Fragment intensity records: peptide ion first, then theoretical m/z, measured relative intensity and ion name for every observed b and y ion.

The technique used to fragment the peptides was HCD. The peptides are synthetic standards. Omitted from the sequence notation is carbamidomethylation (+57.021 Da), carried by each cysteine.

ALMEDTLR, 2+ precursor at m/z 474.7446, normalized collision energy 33
175.1190|11.0 <y_1>
185.1284|26.0 <b_2>
288.2030|3.0 <y_2>
382.6840|4.0 <y_6^2>
389.2507|18.0 <y_3>
504.2776|28.0 <y_4>
633.3203|55.0 <y_5>
764.3607|100.0 <y_6>
877.4448|3.0 <y_7>

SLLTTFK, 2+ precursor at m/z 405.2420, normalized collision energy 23
147.1128|4.0 <y_1>
201.1234|33.0 <b_2>
294.1812|3.0 <y_2>
305.1840|3.0 <y_5^2>
314.2074|3.0 <b_3>
361.7260|2.0 <y_6^2>
395.2289|5.0 <y_3>
496.2766|24.0 <y_4>
609.3607|100.0 <y_5>
722.4447|3.0 <y_6>

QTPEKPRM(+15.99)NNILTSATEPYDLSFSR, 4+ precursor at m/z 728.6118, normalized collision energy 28
175.1190|8.0 <y_1>
230.1135|9.0 <b_2>
262.1510|3.0 <y_2>
409.2194|9.0 <y_3>
492.7502|77.0 <b_8^2>
496.2514|26.0 <y_4>
513.9365|3.0 <b_13^3>
609.3355|29.0 <y_5>
663.3351|8.0 <b_11^2>
719.8772|15.0 <b_12^2>
724.3624|47.0 <y_6>
770.4011|8.0 <b_13^2>
813.9171|7.0 <b_14^2>
849.4356|12.0 <b_15^2>
850.4305|15.0 <y_15^2>
887.4258|31.0 <y_7>
899.9595|6.0 <b_16^2>
964.4807|22.0 <b_17^2>
984.4785|100.0 <y_8>
1113.5211|6.0 <y_9>
1214.5688|4.0 <y_10>

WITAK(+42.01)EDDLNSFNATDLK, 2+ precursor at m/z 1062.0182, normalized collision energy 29
147.1128|27.0 <y_1>
260.1969|52.0 <y_2>
300.1707|100.0 <b_2>
375.2238|39.0 <y_3>
401.2183|73.0 <b_3>
472.2554|46.0 <b_4>
476.2715|55.0 <y_4>
547.3086|44.0 <y_5>
642.3610|26.0 <b_5>
661.3515|68.0 <y_6>
771.4036|6.0 <b_6>
808.4199|39.0 <y_7>
826.3941|21.0 <y_14^2>
886.4305|5.0 <b_7>
895.4520|75.0 <y_8>
912.4365|7.0 <y_16^2>
1001.4575|16.0 <b_8>
1009.4949|70.0 <y_9>
1122.5790|51.0 <y_10>
1237.6060|31.0 <y_11>
1352.6328|80.0 <y_12>
1481.6754|93.0 <y_13>
1651.7810|34.0 <y_14>
1722.8181|13.0 <y_15>
1823.8657|27.0 <y_16>

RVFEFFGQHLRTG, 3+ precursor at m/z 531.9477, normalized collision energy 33
177.0870|1.0 <y_2>
256.1768|1.0 <b_2>
292.1692|19.0 <y_5^2>
333.1881|9.0 <y_3>
356.1985|1.0 <y_6^2>
384.7092|6.0 <y_7^2>
403.2452|5.0 <b_3>
442.2267|1.0 <b_7^2>
446.2722|22.0 <y_4>
458.2434|5.0 <y_8^2>
532.2878|100.0 <b_4>
574.7855|4.0 <b_9^2>
583.3311|29.0 <y_5>
679.3562|36.0 <b_5>
711.3896|6.0 <y_6>
768.4111|22.0 <y_7>
826.4246|6.0 <b_6>
883.4461|8.0 <b_7>
915.4796|5.0 <y_8>
1011.5047|8.0 <b_8>